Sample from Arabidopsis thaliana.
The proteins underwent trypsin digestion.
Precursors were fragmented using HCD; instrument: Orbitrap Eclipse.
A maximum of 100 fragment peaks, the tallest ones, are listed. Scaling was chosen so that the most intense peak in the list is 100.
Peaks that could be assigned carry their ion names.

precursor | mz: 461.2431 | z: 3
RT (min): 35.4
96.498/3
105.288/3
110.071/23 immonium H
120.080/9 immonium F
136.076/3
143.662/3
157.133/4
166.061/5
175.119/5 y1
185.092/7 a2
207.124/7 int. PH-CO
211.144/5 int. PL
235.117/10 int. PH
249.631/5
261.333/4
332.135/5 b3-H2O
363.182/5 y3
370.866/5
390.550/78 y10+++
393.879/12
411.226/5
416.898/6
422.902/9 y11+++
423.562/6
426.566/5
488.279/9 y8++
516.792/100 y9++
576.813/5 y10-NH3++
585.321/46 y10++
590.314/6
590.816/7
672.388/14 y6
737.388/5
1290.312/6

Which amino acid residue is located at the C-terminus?
Arginine [R].

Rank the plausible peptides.
DPHGFRPLVMGR, high, 99%